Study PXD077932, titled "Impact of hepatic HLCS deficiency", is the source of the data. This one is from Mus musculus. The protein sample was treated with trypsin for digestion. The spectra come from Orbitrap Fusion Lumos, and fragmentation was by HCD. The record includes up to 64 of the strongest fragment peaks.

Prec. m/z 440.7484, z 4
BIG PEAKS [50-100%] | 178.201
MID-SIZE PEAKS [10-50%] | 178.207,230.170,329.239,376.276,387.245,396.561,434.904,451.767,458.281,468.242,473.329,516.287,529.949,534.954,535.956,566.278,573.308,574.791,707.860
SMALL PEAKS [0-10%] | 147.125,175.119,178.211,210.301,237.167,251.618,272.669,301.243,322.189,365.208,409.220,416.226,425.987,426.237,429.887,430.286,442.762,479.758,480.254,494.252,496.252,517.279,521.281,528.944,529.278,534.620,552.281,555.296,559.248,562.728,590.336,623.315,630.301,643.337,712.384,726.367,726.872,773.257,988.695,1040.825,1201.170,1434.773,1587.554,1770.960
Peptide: [+229.1629]-VEDREEGSRPK[+229.1629], 0.99
Modified residues: a TMT 6/10/11-plex tag on the N-terminus and a TMT 6/10/11-plex tag on K11; Formula: C68[13C]8H128N20[15N]2O25; Mass error: +0.8 ppm; Intensity explained: 47%; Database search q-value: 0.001; Organism: Mus musculus; Precursor neutral mass: 1758.964 Da; Order taken from the database: G7-S8
Fragment ions:
230.170  cleaved tag
473.329  y2
387.245  y5(2+)
458.281  b2
329.239  b1
376.276  y1
434.904  y9(3+)
573.308  b3
451.767  y6(2+)
516.287  y7(2+)
396.561  y8(3+)
707.860  y10-17(2+)
566.278  b8(2+)
365.208  b4(2+)
442.762  y6-18(2+)
494.252  b6(2+)
429.887  b9(3+)
430.286  a2
301.243  a1
237.167  y2(2+)
712.384  b4-17
643.337  y9-17(2+)
555.296  b3-18